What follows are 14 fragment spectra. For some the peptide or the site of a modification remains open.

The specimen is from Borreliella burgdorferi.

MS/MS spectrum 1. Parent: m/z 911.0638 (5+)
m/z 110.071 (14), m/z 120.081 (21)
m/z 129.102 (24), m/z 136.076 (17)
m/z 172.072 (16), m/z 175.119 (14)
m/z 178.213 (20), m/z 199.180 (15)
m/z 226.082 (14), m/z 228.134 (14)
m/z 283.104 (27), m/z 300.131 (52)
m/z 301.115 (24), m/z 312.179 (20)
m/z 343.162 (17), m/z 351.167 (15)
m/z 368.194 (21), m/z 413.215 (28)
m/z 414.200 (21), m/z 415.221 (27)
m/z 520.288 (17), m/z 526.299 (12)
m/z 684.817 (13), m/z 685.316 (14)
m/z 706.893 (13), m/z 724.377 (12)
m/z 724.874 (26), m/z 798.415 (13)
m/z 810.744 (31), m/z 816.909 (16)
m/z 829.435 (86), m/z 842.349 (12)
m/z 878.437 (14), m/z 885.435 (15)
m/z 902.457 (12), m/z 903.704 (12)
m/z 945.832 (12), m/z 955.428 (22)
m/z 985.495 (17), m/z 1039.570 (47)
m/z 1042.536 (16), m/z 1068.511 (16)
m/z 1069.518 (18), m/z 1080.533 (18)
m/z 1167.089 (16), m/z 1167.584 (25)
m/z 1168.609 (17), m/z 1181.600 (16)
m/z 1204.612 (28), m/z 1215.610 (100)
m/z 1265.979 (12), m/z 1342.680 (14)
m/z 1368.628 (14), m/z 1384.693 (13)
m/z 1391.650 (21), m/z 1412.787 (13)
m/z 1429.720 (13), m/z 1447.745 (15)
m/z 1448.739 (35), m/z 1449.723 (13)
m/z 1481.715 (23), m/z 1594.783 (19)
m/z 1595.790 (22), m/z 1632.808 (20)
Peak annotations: none made
Candidate peptides: unidentified

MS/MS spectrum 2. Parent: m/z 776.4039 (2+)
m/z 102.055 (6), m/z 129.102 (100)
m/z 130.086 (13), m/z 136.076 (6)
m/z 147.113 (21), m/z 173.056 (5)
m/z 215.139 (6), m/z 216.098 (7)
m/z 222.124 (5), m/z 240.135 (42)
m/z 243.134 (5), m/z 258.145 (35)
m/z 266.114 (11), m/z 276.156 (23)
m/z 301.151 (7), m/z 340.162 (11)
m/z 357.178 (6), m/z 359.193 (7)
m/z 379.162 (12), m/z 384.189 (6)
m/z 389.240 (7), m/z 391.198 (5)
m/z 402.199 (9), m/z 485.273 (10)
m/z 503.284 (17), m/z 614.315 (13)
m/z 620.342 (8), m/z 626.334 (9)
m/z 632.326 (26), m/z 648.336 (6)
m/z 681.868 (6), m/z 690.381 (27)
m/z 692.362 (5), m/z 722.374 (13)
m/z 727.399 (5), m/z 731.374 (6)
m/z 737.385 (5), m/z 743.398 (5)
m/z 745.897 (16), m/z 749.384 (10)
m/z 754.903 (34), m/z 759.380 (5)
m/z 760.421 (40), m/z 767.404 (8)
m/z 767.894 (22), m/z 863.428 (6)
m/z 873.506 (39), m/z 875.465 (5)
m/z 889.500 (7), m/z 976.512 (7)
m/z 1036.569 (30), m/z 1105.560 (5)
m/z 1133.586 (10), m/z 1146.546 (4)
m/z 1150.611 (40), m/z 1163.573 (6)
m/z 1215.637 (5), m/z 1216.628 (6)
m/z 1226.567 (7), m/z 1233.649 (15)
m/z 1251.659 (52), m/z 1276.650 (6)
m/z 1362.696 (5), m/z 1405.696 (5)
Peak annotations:
* 147.11 = y_1+
* 276.16 = y_2+
* 389.24 = y_3+
* 503.28 = y_4+
* 632.33 = y_5+
* 760.42 = y_6+
* 873.51 = y_7+
* 1036.57 = y_8+
* 1150.61 = y_9+
* 1251.66 = y_10+
* 626.33 = y_10++
* 690.38 = y_11++
* 129.10 = y_1-H2O+
* 130.09 = y_1-NH3+
* 258.15 = y_2-H2O+
* 485.27 = y_4-H2O+
* 614.32 = y_5-H2O+
* 743.40 = y_6-NH3+
* 1133.59 = y_9-NH3+
* 1233.65 = y_10-H2O+
* 681.87 = y_11-NH3++
* 215.14 = int. IE-CO
* 216.10 = int. TN
* 243.13 = int. IE
* 357.18 = int. ENI
* 379.16 = int. TNY
* 391.20 = int. NYL
* 102.06 = imm. E
* 136.08 = imm. Y
Candidate peptides:
1. [+42.0106]-EKTNYLKENIEK at M+1	highly likely
Bond coverage: 11 of 11

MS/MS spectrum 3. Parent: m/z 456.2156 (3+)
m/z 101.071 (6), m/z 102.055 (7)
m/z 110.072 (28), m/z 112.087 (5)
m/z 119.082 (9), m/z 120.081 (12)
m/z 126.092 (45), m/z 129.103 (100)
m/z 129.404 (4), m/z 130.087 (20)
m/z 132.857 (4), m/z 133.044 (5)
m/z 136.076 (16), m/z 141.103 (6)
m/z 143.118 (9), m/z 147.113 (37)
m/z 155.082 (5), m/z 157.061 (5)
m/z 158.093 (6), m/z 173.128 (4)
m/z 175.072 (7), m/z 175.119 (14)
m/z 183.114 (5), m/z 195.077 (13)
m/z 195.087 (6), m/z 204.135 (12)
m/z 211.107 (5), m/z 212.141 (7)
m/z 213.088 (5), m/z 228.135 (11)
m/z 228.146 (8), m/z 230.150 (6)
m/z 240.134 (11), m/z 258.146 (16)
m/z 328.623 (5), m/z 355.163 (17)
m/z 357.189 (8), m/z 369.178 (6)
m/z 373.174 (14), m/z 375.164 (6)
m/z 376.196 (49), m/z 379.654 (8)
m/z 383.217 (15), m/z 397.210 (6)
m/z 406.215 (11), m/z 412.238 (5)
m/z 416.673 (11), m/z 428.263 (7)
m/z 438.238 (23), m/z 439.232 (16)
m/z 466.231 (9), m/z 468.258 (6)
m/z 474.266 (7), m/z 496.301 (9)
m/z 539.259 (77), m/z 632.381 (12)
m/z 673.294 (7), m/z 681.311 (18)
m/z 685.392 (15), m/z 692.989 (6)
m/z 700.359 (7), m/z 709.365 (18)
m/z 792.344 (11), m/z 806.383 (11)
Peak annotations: none made
Candidate peptides: none found

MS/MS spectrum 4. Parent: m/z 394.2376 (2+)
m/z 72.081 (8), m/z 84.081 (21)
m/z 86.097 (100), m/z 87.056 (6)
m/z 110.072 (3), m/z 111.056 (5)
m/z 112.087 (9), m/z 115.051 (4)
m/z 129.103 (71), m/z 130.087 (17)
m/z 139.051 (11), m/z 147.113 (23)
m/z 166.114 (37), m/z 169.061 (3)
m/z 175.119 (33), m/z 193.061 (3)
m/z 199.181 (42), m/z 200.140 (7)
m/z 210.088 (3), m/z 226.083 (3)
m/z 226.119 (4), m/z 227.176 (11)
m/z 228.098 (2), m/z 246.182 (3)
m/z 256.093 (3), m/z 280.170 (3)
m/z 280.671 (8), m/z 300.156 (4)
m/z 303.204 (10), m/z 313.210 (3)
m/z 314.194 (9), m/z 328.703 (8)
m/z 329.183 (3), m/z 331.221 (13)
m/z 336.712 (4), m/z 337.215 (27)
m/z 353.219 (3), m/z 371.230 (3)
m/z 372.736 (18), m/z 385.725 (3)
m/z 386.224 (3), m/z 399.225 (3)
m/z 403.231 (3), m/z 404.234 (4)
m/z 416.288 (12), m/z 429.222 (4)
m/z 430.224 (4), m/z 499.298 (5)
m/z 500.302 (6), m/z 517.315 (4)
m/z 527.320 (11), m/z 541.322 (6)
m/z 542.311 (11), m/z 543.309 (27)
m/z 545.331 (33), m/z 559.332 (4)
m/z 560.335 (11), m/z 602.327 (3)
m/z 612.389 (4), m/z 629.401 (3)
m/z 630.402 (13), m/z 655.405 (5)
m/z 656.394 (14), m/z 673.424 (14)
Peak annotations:
* 147.11 = y_1+
* 246.18 = y_2+
* 303.20 = y_3+
* 416.29 = y_4+
* 545.33 = y_5+
* 673.42 = y_6+
* 337.22 = y_6++
* 129.10 = y_1-H2O+
* 130.09 = y_1-NH3+
* 527.32 = y_5-H2O+
* 656.39 = y_6-NH3+
* 328.70 = y_6-NH3++
* 300.16 = int. ELG
* 353.22 = int. KEL-H2O
* 371.23 = int. KEL
* 399.23 = int. ELGV
* 72.08 = imm. V
* 84.08 = imm. K-NH3
* 86.10 = imm. L/I
Candidate peptides:
1. [+42.0106]-AKELGVK at M+1	highly likely
Bond coverage: 6 of 6

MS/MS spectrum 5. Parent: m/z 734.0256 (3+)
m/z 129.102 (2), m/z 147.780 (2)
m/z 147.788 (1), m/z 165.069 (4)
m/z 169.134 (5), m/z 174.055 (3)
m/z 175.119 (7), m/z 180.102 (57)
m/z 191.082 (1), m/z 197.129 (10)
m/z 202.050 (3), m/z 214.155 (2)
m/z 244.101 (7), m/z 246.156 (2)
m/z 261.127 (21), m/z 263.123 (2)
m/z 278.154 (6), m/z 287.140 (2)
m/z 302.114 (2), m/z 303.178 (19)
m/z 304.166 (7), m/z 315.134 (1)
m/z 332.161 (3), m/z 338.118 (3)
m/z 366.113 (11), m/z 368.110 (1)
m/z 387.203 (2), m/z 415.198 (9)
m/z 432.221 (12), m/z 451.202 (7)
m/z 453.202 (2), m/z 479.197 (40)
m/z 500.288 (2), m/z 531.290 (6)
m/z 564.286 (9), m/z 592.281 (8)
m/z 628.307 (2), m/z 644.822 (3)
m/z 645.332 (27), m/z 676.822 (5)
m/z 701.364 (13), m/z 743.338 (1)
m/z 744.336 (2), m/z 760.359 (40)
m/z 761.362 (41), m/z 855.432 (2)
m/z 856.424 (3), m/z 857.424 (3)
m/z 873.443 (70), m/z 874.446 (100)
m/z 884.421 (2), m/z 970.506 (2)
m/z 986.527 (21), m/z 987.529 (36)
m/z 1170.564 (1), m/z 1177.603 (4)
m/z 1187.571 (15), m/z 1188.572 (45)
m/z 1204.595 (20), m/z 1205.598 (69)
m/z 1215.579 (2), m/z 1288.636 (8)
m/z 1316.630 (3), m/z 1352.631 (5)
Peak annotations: none made
Candidate peptides: no reliable match

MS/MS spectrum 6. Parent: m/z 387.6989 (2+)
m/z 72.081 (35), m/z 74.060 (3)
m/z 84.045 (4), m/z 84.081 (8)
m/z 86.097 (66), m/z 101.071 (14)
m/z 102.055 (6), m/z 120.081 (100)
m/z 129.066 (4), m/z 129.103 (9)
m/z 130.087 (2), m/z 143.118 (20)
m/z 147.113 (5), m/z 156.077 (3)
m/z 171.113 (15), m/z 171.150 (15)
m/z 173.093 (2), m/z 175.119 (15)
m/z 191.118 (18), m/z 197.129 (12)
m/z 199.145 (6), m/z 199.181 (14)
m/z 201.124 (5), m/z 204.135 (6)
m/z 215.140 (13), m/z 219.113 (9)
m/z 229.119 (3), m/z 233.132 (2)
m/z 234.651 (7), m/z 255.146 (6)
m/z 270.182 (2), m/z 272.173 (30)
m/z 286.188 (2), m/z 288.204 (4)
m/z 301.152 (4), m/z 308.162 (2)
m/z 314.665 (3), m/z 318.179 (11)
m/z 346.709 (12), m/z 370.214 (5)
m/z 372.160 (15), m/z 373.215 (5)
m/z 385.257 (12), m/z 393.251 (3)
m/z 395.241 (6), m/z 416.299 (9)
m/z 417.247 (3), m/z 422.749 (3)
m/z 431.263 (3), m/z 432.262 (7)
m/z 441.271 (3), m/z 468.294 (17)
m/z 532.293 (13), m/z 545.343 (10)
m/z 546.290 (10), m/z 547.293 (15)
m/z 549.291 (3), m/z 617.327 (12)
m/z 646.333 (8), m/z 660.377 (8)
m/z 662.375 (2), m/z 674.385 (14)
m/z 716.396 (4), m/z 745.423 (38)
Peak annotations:
* 147.11 = y_1+
* 204.14 = y_2+
* 318.18 = y_3+
* 546.29 = y_5+
* 617.33 = y_6+
* 129.10 = y_1-H2O+
* 130.09 = y_1-NH3+
* 301.15 = y_3-NH3+
* 129.07 = a_1+
* 84.08 = imm. K-NH3
* 86.10 = imm. L/I
* 547.29 = y_5+ isotope
Candidate peptides:
1. [+42.0106]-NAIN[+0.9840]NGK at M+1	highly likely
Bond coverage: 5 of 6

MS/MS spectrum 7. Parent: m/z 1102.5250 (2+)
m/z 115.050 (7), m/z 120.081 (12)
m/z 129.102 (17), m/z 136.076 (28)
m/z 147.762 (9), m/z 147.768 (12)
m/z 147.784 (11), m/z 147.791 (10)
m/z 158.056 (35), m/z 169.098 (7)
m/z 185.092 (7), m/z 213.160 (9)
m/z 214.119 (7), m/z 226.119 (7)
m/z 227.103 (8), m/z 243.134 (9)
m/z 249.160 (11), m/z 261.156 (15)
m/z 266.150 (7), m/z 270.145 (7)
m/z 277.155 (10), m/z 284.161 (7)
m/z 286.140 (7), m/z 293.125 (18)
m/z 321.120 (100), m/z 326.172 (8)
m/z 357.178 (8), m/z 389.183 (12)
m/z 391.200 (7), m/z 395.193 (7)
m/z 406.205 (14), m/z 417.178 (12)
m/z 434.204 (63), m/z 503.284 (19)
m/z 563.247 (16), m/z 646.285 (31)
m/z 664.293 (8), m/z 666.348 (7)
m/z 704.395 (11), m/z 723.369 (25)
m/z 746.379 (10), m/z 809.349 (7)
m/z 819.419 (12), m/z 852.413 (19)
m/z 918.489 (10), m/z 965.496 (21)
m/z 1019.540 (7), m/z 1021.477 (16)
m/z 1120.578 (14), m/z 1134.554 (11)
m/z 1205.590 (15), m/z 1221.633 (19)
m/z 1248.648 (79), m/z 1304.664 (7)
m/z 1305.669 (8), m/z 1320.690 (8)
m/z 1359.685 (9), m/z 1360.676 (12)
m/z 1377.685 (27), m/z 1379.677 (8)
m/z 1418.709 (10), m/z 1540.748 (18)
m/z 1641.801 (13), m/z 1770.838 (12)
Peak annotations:
* 261.16 = y_2+
* 503.28 = y_4+
* 666.35 = y_5+
* 723.37 = y_6+
* 852.41 = y_7+
* 965.50 = y_8+
* 1248.65 = y_11+
* 1377.69 = y_12+
* 1540.75 = y_13+
* 1641.80 = y_14+
* 1770.84 = y_15+
* 664.29 = b_5+
* 129.10 = y_1-H2O+
* 1359.69 = y_12-H2O+
* 1360.68 = y_12-NH3+
* 809.35 = b_6-H2O+
* 185.09 = int. PS
* 213.16 = int. VI
* 227.10 = int. EP
* 243.13 = int. IE
* 249.16 = int. YI-CO
* 266.15 = int. PSV-H2O
* 277.16 = int. YI
* 284.16 = int. PSV
* 357.18 = int. LEN
* 136.08 = imm. Y
Candidate peptides:
1. [+42.0106]-N[+0.9840]YIETYEPSVIEGYLENK	highly likely
Mass error: +6.6 ppm | Bond coverage: 11 of 17

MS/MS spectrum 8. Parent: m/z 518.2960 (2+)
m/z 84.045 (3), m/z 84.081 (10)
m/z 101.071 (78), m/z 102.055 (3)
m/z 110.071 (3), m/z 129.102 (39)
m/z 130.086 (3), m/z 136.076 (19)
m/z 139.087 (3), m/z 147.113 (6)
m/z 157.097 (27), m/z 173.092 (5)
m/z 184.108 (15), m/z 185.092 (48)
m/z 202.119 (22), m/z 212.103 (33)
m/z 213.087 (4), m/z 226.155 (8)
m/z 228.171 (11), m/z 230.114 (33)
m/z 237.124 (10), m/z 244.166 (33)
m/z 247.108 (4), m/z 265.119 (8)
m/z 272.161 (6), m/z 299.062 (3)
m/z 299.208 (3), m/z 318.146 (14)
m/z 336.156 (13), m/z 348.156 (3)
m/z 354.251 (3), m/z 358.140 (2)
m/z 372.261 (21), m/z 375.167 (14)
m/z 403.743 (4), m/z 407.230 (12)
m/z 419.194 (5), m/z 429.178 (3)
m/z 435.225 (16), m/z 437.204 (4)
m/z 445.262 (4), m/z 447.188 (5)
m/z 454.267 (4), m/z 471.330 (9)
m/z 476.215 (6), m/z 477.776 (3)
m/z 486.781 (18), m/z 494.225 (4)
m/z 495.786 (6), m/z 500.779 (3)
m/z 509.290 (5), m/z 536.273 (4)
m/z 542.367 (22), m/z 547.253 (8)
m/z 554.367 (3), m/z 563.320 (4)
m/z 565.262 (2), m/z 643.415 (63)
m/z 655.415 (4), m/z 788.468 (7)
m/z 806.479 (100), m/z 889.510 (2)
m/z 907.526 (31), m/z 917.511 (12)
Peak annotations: none made
Candidate peptides: no confident match

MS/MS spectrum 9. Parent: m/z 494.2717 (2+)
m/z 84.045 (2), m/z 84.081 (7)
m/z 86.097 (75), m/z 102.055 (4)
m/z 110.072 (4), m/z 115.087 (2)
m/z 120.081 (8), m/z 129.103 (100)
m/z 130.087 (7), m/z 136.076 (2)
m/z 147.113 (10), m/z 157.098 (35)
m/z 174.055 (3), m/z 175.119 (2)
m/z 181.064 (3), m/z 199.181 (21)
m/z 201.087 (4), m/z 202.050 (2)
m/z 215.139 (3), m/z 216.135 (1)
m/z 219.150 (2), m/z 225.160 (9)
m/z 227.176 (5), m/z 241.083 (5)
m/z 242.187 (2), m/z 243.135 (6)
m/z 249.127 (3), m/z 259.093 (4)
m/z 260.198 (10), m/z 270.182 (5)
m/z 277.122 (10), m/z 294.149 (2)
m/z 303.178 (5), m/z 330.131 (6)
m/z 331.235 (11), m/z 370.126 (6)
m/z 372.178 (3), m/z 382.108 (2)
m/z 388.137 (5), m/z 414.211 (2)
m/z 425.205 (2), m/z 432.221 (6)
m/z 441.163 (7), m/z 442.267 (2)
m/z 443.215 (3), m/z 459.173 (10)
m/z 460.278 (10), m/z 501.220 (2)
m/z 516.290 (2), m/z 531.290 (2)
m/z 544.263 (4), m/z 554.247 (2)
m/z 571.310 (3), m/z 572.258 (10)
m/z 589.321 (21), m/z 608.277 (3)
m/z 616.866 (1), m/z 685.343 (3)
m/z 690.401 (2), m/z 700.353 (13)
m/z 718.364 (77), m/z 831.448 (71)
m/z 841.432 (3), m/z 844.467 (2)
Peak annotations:
* 147.11 = y_1+
* 260.20 = y_2+
* 331.24 = y_3+
* 460.28 = y_4+
* 589.32 = y_5+
* 718.36 = y_6+
* 831.45 = y_7+
* 129.10 = y_1-H2O+
* 130.09 = y_1-NH3+
* 242.19 = y_2-H2O+
* 442.27 = y_4-H2O+
* 571.31 = y_5-H2O+
* 700.35 = y_6-H2O+
* 201.09 = int. EA
* 215.14 = int. IE-CO
* 241.08 = int. EE-H2O
* 243.14 = int. IE
* 259.09 = int. EE
* 330.13 = int. EEA
* 370.13 = int. EEE-H2O
* 372.18 = int. IEE
* 388.14 = int. EEE
* 443.22 = int. EEAL
* 459.17 = int. EEEA
* 501.22 = int. IEEE
* 84.05 = imm. E-H2O
* 84.08 = imm. K-NH3
* 86.10 = imm. L/I
* 102.06 = imm. E
Candidate peptides:
1. [+42.0106]-IIEEEALK at M+1	highly likely
Bond coverage: 7 of 7

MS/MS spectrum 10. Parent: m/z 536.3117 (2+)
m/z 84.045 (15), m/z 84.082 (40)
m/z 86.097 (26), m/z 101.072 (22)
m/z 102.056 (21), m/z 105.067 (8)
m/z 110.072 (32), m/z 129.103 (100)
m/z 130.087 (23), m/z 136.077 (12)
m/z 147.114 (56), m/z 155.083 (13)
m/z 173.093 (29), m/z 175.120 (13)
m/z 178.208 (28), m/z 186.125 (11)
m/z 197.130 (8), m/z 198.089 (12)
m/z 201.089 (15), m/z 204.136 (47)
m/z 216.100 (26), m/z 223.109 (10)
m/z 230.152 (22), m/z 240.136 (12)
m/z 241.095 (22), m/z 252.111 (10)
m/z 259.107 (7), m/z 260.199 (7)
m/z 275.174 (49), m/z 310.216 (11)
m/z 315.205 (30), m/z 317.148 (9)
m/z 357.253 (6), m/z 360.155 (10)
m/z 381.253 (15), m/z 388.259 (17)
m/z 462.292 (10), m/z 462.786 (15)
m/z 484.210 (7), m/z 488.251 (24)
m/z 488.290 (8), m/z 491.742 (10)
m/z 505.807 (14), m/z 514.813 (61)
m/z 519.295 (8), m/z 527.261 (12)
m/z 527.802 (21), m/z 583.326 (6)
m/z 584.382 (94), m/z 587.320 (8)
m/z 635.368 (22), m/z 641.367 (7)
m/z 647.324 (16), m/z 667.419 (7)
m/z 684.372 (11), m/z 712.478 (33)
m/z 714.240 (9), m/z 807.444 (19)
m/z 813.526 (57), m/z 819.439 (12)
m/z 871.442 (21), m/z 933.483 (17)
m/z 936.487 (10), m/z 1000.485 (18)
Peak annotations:
* 147.11 = y_1+
* 204.14 = y_2+
* 275.17 = y_3+
* 388.26 = y_4+
* 584.38 = y_6+
* 712.48 = y_7+
* 813.53 = y_8+
* 129.10 = y_1-H2O+
* 130.09 = y_1-NH3+
* 186.13 = y_2-H2O+
* 462.79 = y_9-H2O++
* 102.06 = a_1+
* 527.80 = prec-NH3++
* 310.22 = int. PVI
* 381.25 = int. PVIA
* 84.08 = imm. K-NH3
* 86.10 = imm. L/I
Candidate peptides:
1. [+42.0106]-SQ[+0.9840]TKPVIAGK	more likely than not
2. [+42.0106]-SQTKPVIAGK at M+1	less likely
A deamidated peptide is hard to tell from a heavier isotope of the unmodified one.

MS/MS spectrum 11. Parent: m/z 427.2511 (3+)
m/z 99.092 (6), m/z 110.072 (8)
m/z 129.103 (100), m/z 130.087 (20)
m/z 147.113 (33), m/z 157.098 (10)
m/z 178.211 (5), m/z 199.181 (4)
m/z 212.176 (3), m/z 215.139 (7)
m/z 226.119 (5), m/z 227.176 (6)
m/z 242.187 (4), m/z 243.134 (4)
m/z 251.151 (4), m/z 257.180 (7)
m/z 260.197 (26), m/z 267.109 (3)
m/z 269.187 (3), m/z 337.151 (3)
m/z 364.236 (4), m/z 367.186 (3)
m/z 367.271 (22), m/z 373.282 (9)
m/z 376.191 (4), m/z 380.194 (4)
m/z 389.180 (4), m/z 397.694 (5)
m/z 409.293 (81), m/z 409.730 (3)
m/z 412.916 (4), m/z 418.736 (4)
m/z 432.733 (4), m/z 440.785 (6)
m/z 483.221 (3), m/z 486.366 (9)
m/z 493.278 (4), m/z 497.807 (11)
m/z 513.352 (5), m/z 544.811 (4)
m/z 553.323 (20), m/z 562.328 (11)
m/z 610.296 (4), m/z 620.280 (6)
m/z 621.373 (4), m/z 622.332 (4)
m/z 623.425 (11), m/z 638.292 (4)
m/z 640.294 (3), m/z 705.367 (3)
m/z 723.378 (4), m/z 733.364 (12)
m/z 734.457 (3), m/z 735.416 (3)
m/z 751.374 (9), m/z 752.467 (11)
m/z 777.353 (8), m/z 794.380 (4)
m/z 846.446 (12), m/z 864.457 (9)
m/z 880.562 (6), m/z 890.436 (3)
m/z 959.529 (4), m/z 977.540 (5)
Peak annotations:
* 147.11 = y_1+
* 260.20 = y_2+
* 373.28 = y_3+
* 486.37 = y_4+
* 623.43 = y_5+
* 752.47 = y_6+
* 880.56 = y_7+
* 440.79 = y_7++
* 497.81 = y_8++
* 562.33 = y_9++
* 129.10 = y_1-H2O+
* 130.09 = y_1-NH3+
* 242.19 = y_2-H2O+
* 734.46 = y_6-H2O+
* 553.32 = y_9-H2O++
* 364.24 = int. HLI
* 380.19 = int. EHL
* 493.28 = int. EHLI
* 110.07 = imm. H
Candidate peptides:
1. [+42.0106]-IENKEHLILK at M+1	highly likely
Bond coverage: 9 of 9

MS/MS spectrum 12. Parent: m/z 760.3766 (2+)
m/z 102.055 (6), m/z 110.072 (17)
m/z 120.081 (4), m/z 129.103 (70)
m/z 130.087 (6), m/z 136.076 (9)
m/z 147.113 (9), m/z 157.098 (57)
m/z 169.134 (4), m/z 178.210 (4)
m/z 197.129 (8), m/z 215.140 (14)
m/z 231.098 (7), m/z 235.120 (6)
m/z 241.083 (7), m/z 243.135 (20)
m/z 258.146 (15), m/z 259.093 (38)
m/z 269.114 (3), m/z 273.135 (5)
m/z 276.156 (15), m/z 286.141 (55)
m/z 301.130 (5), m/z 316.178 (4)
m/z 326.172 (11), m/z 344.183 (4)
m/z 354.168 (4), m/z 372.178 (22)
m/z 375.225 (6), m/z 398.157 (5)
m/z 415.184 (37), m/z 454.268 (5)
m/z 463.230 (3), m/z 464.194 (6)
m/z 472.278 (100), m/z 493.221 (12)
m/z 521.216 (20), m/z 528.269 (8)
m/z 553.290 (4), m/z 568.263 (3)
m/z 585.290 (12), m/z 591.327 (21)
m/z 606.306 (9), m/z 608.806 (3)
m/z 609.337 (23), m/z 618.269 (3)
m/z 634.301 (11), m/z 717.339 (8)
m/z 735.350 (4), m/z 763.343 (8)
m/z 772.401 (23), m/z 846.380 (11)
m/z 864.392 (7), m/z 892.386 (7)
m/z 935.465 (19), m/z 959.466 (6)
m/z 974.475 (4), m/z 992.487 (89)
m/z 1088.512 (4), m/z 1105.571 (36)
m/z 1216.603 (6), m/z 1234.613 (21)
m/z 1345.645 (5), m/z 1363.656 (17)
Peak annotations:
* 147.11 = y_1+
* 276.16 = y_2+
* 375.23 = y_3+
* 472.28 = y_4+
* 609.34 = y_5+
* 772.40 = y_6+
* 935.47 = y_7+
* 992.49 = y_8+
* 1105.57 = y_9+
* 553.29 = y_9++
* 1234.61 = y_10+
* 1363.66 = y_11+
* 129.10 = y_1-H2O+
* 130.09 = y_1-NH3+
* 258.15 = y_2-H2O+
* 454.27 = y_4-H2O+
* 591.33 = y_5-H2O+
* 974.48 = y_8-H2O+
* 1216.60 = y_10-H2O+
* 608.81 = y_10-H2O++
* 1345.65 = y_11-H2O+
* 169.13 = int. PV-CO
* 197.13 = int. PV
* 215.14 = int. EL-CO
* 231.10 = int. EE-CO
* 235.12 = int. HP
* 241.08 = int. EE-H2O
* 243.14 = int. EL
* 259.09 = int. EE
* 273.14 = int. YH-CO
* 301.13 = int. YH
* 326.17 = int. PVE
* 354.17 = int. EEL-H2O
* 372.18 = int. EEL
* 463.23 = int. HPVE
* 464.19 = int. YYH
* 521.22 = int. GYYH
* 102.06 = imm. E
* 110.07 = imm. H
* 136.08 = imm. Y
Candidate peptides:
1. [+42.0106]-IEELGYYHPVEK at M+1	almost certain
Bond coverage: 11 of 11

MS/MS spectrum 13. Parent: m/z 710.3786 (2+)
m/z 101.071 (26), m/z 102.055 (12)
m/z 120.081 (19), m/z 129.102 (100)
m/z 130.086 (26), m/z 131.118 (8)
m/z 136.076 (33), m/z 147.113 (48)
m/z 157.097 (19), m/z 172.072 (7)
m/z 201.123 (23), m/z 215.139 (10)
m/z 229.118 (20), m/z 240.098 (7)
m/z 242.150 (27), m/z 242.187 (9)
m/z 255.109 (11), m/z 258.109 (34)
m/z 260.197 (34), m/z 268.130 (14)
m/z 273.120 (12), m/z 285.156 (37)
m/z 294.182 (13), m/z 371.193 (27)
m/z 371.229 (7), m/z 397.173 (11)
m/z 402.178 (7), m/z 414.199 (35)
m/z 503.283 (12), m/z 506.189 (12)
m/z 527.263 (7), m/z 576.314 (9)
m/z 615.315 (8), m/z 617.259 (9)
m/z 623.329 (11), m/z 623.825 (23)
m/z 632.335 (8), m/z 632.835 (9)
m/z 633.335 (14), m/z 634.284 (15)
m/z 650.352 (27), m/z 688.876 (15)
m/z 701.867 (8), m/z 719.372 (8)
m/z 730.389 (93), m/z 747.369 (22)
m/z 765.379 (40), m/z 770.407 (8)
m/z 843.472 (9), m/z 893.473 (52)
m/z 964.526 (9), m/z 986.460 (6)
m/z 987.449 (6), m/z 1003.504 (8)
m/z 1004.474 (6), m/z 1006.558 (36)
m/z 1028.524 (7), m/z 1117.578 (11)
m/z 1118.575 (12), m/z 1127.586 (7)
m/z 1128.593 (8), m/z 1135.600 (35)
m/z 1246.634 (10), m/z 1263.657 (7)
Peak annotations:
* 147.11 = y_1+
* 260.20 = y_2+
* 503.28 = y_4+
* 650.35 = y_5+
* 765.38 = y_6+
* 893.47 = y_7+
* 1006.56 = y_8+
* 1135.60 = y_9+
* 129.10 = y_1-H2O+
* 130.09 = y_1-NH3+
* 242.19 = y_2-H2O+
* 371.23 = y_3-H2O+
* 632.34 = y_5-H2O+
* 747.37 = y_6-H2O+
* 1118.58 = y_9-NH3+
* 1246.63 = y_10-H2O+
* 623.83 = y_10-H2O++
* 506.19 = int. DFNE
* 102.06 = imm. E
* 120.08 = imm. F
Candidate peptides:
1. [+42.0106]-IQ[+0.9840]EIKDFNELK	more likely than not
2. [+42.0106]-IQEIKDFNELK at M+1	less likely
A deamidated peptide is hard to tell from a heavier isotope of the unmodified one.

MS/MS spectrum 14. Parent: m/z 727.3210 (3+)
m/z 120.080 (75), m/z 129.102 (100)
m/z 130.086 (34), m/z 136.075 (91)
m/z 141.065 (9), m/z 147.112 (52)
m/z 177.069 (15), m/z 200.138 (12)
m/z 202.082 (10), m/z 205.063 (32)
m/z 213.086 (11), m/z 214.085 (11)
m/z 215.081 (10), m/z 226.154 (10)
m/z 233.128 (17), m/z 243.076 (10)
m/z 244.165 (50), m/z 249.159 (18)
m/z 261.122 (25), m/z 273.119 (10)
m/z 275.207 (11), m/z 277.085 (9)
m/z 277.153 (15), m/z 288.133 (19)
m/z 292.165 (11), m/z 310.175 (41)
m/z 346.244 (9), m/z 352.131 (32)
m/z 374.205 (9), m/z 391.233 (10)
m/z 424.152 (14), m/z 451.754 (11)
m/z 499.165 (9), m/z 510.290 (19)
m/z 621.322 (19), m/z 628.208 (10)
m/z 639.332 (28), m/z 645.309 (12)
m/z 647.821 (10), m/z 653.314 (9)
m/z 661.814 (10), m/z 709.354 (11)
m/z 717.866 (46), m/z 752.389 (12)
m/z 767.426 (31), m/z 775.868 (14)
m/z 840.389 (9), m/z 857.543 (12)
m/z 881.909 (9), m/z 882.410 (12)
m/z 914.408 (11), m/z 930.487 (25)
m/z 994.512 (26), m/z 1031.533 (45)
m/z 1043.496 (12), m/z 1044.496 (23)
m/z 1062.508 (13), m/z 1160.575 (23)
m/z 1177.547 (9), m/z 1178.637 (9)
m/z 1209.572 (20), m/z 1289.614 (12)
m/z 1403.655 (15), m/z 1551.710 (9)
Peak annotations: none made
Candidate peptides: unknown